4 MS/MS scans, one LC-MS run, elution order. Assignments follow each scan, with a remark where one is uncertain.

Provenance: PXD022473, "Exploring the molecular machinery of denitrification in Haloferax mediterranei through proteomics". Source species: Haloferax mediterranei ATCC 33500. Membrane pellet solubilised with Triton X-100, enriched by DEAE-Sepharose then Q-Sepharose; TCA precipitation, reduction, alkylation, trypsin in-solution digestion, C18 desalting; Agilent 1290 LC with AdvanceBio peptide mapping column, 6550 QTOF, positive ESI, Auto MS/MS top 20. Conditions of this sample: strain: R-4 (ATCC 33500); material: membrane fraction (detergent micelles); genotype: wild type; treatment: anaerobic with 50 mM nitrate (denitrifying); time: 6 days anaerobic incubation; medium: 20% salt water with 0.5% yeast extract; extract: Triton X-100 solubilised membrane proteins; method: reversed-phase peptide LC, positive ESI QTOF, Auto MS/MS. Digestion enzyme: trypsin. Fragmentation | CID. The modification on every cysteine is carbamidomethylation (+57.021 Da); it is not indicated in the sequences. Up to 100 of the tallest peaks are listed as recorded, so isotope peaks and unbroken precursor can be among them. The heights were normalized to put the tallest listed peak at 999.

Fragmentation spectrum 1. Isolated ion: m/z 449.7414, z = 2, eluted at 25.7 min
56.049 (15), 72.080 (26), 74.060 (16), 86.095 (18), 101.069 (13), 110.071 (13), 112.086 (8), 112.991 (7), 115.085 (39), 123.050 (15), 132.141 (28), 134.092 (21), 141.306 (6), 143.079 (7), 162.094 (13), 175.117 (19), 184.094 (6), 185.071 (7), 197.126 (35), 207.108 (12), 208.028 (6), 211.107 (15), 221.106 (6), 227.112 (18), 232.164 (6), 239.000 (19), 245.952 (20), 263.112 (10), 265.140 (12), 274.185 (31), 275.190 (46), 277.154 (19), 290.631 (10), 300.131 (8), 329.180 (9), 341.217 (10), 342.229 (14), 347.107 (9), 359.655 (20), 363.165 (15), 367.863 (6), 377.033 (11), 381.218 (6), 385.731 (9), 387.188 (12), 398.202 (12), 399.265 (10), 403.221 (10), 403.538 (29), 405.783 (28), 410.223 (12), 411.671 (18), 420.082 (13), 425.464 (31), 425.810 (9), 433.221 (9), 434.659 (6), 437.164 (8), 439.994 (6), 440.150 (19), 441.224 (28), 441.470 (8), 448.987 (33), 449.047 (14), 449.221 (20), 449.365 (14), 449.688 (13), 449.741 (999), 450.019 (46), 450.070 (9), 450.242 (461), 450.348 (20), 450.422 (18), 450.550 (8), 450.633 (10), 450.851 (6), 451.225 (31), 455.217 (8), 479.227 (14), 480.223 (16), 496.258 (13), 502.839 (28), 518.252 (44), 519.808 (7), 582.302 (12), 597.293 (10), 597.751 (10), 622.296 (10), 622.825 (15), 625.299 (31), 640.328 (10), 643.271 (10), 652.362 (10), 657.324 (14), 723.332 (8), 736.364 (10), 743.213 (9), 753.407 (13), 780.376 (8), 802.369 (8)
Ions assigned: none made
Hits: none found

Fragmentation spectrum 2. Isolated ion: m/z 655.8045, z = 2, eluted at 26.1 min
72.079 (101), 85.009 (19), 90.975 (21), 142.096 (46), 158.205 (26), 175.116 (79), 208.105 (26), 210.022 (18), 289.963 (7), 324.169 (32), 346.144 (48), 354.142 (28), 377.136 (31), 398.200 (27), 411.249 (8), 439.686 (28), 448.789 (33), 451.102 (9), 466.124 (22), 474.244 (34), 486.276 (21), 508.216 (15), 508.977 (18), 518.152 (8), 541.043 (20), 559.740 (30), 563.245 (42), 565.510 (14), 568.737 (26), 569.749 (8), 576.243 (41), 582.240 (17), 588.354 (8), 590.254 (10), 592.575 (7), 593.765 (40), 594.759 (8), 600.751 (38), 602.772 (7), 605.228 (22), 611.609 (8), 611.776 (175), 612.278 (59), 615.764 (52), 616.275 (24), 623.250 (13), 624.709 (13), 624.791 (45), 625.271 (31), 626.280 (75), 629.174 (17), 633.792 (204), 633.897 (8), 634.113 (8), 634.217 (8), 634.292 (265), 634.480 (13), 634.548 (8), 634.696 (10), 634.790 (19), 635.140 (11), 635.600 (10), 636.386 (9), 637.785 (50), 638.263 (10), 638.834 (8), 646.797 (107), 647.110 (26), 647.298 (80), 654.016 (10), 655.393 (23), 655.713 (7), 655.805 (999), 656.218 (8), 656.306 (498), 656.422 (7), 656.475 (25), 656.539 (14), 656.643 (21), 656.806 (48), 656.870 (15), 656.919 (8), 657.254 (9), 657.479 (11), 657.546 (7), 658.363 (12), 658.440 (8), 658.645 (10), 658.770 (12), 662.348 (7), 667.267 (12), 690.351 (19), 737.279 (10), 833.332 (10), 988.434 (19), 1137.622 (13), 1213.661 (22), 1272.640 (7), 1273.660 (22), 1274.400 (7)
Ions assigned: none made
Hits: unknown

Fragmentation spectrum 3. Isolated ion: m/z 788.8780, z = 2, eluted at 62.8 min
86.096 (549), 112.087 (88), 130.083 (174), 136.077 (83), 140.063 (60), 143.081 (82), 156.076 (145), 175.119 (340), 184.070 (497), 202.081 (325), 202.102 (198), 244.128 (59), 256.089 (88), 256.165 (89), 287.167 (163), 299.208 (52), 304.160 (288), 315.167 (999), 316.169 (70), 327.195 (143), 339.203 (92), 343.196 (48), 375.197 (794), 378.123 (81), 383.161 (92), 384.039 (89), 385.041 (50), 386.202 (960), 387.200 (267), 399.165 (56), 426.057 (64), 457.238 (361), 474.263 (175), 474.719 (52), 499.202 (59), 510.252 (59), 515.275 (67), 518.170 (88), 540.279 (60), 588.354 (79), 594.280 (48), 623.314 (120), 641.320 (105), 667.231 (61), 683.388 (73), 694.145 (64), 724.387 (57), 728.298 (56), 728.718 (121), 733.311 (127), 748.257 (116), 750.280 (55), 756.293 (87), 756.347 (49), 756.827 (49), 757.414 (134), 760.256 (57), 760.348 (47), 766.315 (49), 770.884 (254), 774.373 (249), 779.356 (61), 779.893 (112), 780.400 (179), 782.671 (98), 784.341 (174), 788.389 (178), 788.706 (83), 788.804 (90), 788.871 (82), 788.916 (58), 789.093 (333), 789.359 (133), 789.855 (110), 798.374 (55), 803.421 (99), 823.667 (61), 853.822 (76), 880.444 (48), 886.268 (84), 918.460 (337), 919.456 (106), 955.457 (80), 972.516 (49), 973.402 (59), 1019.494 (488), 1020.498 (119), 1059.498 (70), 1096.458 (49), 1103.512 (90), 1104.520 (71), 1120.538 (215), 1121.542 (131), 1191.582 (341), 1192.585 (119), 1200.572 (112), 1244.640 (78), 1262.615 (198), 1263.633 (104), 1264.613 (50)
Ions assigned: none made
Hits: unassigned

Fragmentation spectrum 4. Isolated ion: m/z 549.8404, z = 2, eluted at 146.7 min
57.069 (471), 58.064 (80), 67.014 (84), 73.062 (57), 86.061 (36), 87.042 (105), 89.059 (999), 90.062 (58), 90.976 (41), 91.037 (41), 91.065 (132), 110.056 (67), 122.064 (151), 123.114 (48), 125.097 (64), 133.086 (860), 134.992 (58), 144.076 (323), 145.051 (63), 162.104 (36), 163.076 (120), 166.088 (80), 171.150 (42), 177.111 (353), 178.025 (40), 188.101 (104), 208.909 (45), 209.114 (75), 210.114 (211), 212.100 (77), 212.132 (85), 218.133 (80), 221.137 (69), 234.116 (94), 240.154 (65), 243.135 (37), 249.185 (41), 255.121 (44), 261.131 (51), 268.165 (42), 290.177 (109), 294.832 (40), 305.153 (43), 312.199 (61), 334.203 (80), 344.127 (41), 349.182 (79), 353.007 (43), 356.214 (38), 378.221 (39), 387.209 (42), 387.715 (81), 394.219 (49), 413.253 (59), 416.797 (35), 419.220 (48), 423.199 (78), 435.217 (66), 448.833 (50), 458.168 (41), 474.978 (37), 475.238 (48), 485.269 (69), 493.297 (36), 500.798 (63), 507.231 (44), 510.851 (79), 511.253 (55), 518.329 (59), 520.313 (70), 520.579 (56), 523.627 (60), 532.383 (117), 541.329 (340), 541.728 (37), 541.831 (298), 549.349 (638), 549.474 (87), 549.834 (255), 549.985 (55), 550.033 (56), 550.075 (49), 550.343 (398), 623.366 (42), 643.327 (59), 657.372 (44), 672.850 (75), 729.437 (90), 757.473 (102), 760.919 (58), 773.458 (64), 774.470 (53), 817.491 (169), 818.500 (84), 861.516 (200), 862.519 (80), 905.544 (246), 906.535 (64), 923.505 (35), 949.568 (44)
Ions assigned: none made
Hits: unassigned